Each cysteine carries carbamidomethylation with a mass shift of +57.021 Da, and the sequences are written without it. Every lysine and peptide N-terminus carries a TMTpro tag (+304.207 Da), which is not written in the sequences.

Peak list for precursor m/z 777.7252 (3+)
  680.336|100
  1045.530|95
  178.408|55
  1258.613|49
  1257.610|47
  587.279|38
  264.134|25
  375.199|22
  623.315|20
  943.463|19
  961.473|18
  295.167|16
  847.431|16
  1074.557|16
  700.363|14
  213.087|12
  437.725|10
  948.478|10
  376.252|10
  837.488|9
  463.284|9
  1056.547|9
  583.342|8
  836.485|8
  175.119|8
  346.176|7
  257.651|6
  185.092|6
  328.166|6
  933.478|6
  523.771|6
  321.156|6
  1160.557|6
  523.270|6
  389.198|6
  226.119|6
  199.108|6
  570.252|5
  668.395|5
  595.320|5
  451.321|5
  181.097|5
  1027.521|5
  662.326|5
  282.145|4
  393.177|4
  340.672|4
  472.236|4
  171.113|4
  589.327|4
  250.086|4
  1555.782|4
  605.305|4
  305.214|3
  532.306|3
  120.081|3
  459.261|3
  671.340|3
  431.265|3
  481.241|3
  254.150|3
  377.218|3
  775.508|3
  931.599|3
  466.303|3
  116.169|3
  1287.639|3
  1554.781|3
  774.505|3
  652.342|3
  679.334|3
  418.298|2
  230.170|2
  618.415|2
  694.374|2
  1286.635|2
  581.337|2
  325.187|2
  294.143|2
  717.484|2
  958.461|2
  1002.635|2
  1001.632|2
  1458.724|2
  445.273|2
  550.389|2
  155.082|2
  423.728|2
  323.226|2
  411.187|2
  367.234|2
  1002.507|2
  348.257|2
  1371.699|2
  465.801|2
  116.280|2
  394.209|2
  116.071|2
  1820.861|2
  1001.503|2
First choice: ASCGPPSLPDPTFLPDAER
ID confidence: 0.99
Chemical formula: C96[13C]7H160N24[15N]2O33S | Monoisotopic mass: 2330.1537 Da | Mass error: +0.0 ppm | Bonds covered: 15 of 18
Peak annotations: Imm-F = 120.081 | int(GP) = 155.082 | int(PT-CO) = 171.113 | y1 = 175.119 | int(PT-H2O) = 181.097 | int(PS) = 185.092 | int(PT) = 199.108 | int(PD) = 213.087 | int(PPS-H2O) = 264.134 | int(PPS) = 282.145 | y5²⁺ = 294.143 | cleaved tag = 305.214 | int(PTF-H2O) = 328.166 | int(PTF) = 346.176 | a1 = 348.257 | y3 = 375.199 | b1 = 376.252 | int(PDPT) = 411.187 | b2-H2O = 445.273 | int(PTFL) = 459.261 | b2 = 463.284 | y9²⁺ = 523.270 | y9²⁺ isotope = 523.771 | y5-NH3 = 570.252 | y5 = 587.279 | a3 = 595.320 | b3-H2O = 605.305 | b3 = 623.315 | a4 = 652.342 | b4-H2O = 662.326 | int(PDPTFL) = 671.340 | b4 = 680.336 | y6 = 700.363 | y7 = 847.431 | a7 = 933.478 | b7-H2O = 943.463 | y8 = 948.478 | b7 = 961.473 | y9-H2O = 1027.521 | y9 = 1045.530 | b8-H2O = 1056.547 | b8 = 1074.557 | y10 = 1160.557 | y11 = 1257.610 | y11 isotope = 1258.613 | b10 = 1286.635 | b10 isotope = 1287.639 | y14 = 1554.781 | y14 isotope = 1555.782

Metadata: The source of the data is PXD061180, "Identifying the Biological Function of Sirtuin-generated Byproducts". The material is from Homo sapiens. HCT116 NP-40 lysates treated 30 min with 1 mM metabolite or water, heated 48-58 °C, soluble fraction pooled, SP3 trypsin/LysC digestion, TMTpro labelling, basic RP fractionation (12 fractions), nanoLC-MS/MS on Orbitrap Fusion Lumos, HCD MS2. Protease: trypsin. Peptides were fragmented with HCD and the spectra were recorded on Orbitrap Fusion Lumos.